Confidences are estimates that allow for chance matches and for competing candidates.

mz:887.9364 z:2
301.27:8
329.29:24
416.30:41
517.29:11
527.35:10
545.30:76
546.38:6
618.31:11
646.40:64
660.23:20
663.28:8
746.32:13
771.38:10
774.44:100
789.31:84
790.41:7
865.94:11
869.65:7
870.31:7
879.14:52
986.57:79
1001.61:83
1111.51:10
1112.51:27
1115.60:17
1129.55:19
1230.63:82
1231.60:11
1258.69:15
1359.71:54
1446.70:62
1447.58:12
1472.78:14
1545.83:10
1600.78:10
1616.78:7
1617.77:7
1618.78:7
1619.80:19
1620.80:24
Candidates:
* [+229.1629]-VSTEQPDEDEIGAR (confident, 99%)
Molecular formula: C70[13C]4H120N19[15N]O30 | Theoretical neutral mass: 1773.8584 Da | Error: -0.1 ppm | Matched intensity: 90% | Cleavages seen: 9 of 13 | Protein's organism: Paratrimastix pyriformis | Precursor neutral mass: 1773.858 Da | Order not shown by the fragments: S2-T3, P6-D7, E10-I11, G12-A13
Peak assignments: 301.27 (a1+); 329.29 (b1+); 416.30 (y4+ or b2+); 517.29 (b3+); 527.35 (y5-H2O+); 545.30 (y5+); 546.38 (y5+ isotope); 618.31 (a4+); 646.40 (b4+); 660.23 (y6+); 771.38 (y7-H2O+); 774.44 (b5+); 789.31 (y7+); 790.41 (y7+ isotope); 879.14 (precursor-H2O++); 986.57 (b7+); 1001.61 (y9+); 1111.51 (y10-H2O+); 1112.51 (y10-NH3+); 1115.60 (b8+); 1129.55 (y10+); 1230.63 (b9+); 1231.60 (b9+ isotope); 1258.69 (y11+); 1359.71 (y12+ or b10+); 1446.70 (y13+); 1447.58 (y13+ isotope); 1472.78 (b11+); 1600.78 (b13+)

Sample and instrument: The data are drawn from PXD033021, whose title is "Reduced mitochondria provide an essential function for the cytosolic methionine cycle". Sample from Paratrimastix pyriformis. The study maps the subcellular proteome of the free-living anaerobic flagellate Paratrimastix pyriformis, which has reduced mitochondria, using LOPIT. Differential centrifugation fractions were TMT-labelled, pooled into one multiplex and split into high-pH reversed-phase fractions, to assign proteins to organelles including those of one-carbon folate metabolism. The sample: material: cells; tmt channels: differential centrifugation subcellular fractions (LOPIT). Proteolytic enzyme: trypsin. The spectra come from Orbitrap Fusion, and fragmentation was by CID. The fragment scans are low resolution (about ±0.5 m/z).